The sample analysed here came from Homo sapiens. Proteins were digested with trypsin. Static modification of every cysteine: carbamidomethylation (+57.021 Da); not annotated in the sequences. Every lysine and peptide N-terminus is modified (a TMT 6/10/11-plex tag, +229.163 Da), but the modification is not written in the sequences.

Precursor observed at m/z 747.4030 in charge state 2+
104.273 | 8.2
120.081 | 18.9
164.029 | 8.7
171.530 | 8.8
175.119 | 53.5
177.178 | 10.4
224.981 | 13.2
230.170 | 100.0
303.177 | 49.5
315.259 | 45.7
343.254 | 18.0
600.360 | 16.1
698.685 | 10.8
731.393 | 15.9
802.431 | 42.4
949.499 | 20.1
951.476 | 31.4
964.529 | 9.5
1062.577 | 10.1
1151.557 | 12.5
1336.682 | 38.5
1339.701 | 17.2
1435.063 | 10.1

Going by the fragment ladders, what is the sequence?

For precursor m/z 747.4030 and charge 2+: neutral mass 1492.791 Da.

We read the y series from the C-terminus, starting from water plus a proton (19.018):
y1 175.119: +156.101 = R
y2 303.177: +128.058 = Q
y(n) 951.476: +648.299 = residues left unassigned
y(n) 1151.557: +200.081 = tentatively A + E, order unknown
Taking the last y ion from MH+ leaves 342.24 = L/I with the terminal +229.16

b fragments, read from the N-terminus, starting with one proton (1.007):
b1 343.254: +342.247 = L/I with the terminal +229.16
b(n) 600.360: +257.106 = tentatively A + W, or E + Q, order unknown
b(n) 731.393: +131.033 = M
b(n) 802.431: +71.038 = A
b(n) 949.499: +147.068 = F
b(n) 1062.577: +113.078 = L/I
From the last b ion to the whole peptide (MH+ - H2O): 413.21 = residues left unassigned

From b 600.360, y 951.476 and the neutral mass: 57.03 = G
From b 1062.577, y 303.177 and the neutral mass: 129.05 = E

Together the steps give L{200.081}GMAFLEQR, with each open stretch written as its mass. Each L may be isoleucine.

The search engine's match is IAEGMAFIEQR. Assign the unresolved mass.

- AE: calculated 200.080, observed 200.081
Peptide mass: 1492.791 Da (calculated).

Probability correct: 0.99
Annotation:
  120.08 Imm-F
  175.12 y1
  230.17 whole tag
  303.18 y2
  315.26 a1
  343.25 b1
  600.36 b4
  731.39 b5
  802.43 b6
  949.50 b7
  951.48 y8
  1062.58 b8
  1151.56 y10